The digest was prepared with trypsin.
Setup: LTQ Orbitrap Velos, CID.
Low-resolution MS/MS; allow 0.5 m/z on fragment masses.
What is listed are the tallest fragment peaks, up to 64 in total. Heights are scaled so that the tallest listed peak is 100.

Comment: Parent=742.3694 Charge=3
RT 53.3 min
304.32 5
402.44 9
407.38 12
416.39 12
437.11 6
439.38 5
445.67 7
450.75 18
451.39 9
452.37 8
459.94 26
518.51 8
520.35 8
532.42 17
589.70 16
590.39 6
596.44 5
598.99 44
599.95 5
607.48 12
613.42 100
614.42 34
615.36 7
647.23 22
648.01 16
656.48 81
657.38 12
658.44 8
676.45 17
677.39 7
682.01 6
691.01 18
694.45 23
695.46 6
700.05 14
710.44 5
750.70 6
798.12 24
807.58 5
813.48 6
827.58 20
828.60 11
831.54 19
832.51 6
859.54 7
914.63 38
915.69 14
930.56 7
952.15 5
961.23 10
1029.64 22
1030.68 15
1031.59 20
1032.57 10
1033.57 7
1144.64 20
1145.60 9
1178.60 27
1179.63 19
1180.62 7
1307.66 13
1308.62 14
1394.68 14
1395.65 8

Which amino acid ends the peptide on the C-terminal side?
Arginine, R.

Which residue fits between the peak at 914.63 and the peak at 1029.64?
The separation is 115.01, consistent with aspartate (D) at residue mass 115.03.

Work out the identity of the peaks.
613.42 = y5, 827.58 = y7, 914.63 = y8, 1029.64 = y9, 1144.64 = y10, 1307.66 = y11, 1394.68 = y12, 520.35 = b2, 607.48 = b3, 304.32 = b3++, 694.45 = b4, 831.54 = b5, 416.39 = b5++, 459.94 = b6++, 598.99 = b8++, 656.48 = b9++, 700.05 = b10++, 750.70 = b11++, 596.44 = y5-NH3, 676.45 = b4-H2O, 813.48 = b5-H2O, 1178.60 = b8-H2O, 691.01 = b10-H2O++, 798.12 = b12-H2O++, 614.42 = y5 M+1, 695.46 = b4 M+1, 828.60 = y7 M+1, 832.51 = b5 M+1, 915.69 = y8 M+1, 1030.68 = y9 M+1, 1145.60 = y10 M+1, 1179.63 = b8-H2O M+1, 1395.65 = y12 M+1

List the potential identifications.
[+304.2054]-SQSSHSYDDSTLPLIDR
Confidence: very strong